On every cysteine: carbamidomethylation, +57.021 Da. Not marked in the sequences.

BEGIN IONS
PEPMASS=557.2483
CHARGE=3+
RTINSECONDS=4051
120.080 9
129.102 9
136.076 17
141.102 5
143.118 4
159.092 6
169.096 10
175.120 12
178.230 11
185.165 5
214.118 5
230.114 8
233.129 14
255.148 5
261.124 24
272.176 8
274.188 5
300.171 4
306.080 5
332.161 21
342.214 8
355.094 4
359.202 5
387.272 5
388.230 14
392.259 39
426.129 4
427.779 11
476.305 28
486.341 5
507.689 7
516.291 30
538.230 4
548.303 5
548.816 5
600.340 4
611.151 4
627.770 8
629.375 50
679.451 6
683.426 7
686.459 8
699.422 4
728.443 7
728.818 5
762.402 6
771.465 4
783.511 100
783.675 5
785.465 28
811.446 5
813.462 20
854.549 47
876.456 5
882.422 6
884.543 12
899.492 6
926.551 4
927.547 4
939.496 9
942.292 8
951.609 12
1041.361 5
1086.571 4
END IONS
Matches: {"GGVNDNFQGVLQNVR plus an iron(III) ion in place of three protons (+52.911 Da), site not determined": 0.90}
Precursor neutral mass: 1668.723 Da
Assigned peaks: 120.080 -> Imm-F, 175.120 -> y1, 214.118 -> b3, 274.188 -> y2, 388.230 -> y3, 516.291 -> y4, 629.375 -> y5, 728.443 -> y6, 728.818 -> y12^2+, 785.465 -> y7, 942.292 -> b9, 1041.361 -> b10

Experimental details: The proteins were cleaved with trypsin. Tandem mass spectra were obtained on Orbitrap Fusion Lumos by means of HCD fragmentation.